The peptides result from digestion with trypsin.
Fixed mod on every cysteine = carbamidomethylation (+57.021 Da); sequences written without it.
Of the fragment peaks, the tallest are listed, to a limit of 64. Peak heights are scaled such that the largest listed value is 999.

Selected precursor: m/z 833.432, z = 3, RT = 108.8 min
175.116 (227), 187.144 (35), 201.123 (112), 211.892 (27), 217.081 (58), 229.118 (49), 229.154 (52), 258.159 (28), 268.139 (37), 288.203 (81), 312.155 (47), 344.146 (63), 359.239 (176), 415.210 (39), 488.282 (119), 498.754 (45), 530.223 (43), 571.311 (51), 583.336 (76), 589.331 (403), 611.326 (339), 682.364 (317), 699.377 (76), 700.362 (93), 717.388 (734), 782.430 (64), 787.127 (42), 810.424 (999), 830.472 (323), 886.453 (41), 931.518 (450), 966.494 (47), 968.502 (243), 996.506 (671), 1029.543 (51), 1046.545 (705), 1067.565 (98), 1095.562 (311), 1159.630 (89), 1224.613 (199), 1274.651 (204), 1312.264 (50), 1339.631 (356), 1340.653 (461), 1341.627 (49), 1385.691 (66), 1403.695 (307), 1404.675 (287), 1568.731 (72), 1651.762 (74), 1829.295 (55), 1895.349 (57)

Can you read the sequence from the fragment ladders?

The precursor sits at m/z 833.432 with charge 3+, so the neutral mass is 2497.274 Da.

y series read C-terminus first; origin at water plus a proton (19.018):
y1 175.116: +156.098 = R
y2 288.203: +113.087 = L/I
y3 359.239: +71.036 = A
y4 488.282: +129.043 = E
y5 589.331: +101.049 = T
y6 717.388: +128.057 = Q
y7 830.472: +113.084 = L/I
y8 931.518: +101.046 = T
y9 1046.545: +115.027 = D
y10 1159.630: +113.085 = L/I
y11 1274.651: +115.021 = D
y12 1403.695: +129.044 = E
MH+ exceeds the last y ion by 1094.59, corresponding to a stretch of undetermined residues

b ions in order from the N-terminus, measured from a proton (1.007):
b ion 268.139: +267.132 = a stretch of undetermined residues
b ion 415.210: +147.071 = F
b ion 611.326: +196.116 = a gap that could be P + V
b ion 682.364: +71.038 = A
b ion 810.424: +128.060 = Q
b ion 996.506: +186.082 = W
b ion 1095.562: +99.056 = V
b ion 1224.613: +129.051 = E
b ion 1339.631: +115.018 = D

So far the sequence reads [267.132 Da]F[196.116 Da]AQWVEDLDTLQTEALR, with masses in place of the unread parts. L = Leu or Ile.

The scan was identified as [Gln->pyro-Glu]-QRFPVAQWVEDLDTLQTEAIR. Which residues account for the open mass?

[Gln->pyro-Glu]-QR accounts for the 267.132 gap (calc. 267.133).
PV accounts for the 196.116 gap (calc. 196.121).
Total: 2497.260 Da calculated, 2497.274 Da from the precursor.

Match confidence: probable
Peak identities:
175.12: y1
201.12: int VE-CO
217.08: int DT
229.12: int VE
268.14: b2
288.20: y2
344.15: int VED
359.24: y3
415.21: b3
488.28: y4
498.75: b8^2+
530.22: int WVED
571.31: y5-H2O
583.34: a5
589.33: y5
611.33: b5
682.36: b6
699.38: y6-H2O
700.36: y6-NH3
717.39: y6
782.43: a7
810.42: b7
830.47: y7
931.52: y8
968.50: a8
996.51: b8
1046.55: y9
1095.56: b9
1159.63: y10
1224.61: b10
1274.65: y11
1339.63: b11
1385.69: y12-H2O
1403.70: y12
1651.76: b14-NH3